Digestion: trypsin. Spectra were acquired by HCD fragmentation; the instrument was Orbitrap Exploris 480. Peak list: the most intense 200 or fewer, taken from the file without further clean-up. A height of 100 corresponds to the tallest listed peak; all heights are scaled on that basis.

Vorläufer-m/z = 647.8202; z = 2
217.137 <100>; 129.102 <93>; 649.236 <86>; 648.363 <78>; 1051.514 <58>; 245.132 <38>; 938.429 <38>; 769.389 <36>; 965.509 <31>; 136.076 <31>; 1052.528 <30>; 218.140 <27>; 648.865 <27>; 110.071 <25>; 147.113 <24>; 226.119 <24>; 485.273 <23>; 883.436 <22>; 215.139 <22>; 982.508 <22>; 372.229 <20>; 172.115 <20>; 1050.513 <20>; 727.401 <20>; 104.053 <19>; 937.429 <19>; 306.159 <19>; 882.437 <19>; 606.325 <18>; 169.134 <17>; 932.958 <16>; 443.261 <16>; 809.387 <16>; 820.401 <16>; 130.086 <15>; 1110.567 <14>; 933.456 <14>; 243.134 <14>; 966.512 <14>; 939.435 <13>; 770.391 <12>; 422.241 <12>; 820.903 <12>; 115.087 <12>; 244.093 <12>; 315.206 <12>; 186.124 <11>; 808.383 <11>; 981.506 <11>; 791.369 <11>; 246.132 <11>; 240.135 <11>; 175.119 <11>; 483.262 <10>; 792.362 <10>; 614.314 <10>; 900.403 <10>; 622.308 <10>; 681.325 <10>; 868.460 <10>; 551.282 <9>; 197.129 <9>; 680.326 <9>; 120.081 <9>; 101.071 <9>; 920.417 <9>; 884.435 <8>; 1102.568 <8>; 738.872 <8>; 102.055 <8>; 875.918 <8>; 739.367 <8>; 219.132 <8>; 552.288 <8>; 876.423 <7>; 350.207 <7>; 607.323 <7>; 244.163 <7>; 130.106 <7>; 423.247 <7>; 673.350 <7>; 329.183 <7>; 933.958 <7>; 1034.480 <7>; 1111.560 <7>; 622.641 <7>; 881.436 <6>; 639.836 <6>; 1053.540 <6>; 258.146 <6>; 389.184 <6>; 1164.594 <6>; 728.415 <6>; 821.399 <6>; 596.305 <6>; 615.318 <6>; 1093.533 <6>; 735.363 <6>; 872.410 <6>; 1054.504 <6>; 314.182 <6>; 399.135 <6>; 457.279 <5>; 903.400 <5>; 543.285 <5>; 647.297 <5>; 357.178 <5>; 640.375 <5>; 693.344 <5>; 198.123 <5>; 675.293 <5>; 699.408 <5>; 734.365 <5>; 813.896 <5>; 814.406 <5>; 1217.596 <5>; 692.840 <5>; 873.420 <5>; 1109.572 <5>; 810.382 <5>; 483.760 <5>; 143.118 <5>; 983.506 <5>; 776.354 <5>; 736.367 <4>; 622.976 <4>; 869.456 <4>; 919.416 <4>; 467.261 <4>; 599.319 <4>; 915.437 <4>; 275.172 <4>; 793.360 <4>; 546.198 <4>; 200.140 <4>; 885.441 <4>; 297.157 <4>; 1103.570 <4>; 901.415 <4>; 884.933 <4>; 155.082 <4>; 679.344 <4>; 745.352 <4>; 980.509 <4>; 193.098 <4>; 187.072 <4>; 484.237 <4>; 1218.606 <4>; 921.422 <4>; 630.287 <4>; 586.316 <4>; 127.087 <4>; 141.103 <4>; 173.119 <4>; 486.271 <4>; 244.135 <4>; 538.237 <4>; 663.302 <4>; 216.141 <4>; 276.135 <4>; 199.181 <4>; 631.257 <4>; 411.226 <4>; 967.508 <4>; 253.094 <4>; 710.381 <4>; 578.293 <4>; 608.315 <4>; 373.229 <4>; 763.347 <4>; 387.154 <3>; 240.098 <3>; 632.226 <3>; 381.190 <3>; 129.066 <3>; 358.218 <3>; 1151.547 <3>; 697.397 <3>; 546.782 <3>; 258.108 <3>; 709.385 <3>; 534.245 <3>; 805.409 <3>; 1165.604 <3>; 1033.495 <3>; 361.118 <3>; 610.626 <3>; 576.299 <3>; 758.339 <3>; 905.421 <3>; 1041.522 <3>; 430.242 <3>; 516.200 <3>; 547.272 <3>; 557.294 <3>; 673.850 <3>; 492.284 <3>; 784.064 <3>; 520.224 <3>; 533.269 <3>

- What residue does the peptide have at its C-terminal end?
  That is lysine (K).

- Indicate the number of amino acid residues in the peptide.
  10 residues in total.

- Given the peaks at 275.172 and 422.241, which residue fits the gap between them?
  Spacing 147.069 -> phenylalanine (F), residue mass 147.068.

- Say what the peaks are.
  101.071 imm(Q) | 102.055 imm(E) | 104.053 imm(M) | 120.081 imm(F) | 129.102 y1-H2O | 130.086 y1-NH3 | 130.106 y1-H2O isotope | 147.113 y1 | 217.137 a2 | 218.140 a2 isotope | 245.132 b2 | 246.132 b2 isotope | 258.146 y2-NH3 | 275.172 y2 | 358.218 b3 | 387.154 internal-EQE | 422.241 y3 | 423.247 y3 isotope | 533.269 y4-H2O | 551.282 y4 | 663.302 y5-NH3 | 680.326 y5 | 808.383 y6 | 919.416 y7-H2O | 937.429 y7 | 1050.513 y8

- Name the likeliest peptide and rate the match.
  MIIEQEEFQK
Probability: 99%
Likely co-fragmented peptide: LEKGEGLPQYMKDHPVYYAGPAK (4+, m/z 648.58): 243.134 b2 | 443.261 y5 | 557.294 b5 | 606.325 y6 | 614.314 b6 | 727.401 b7 | 769.389 y7 | 868.460 y8 | 965.509 y9 | 1102.568 y10 | 1217.596 y11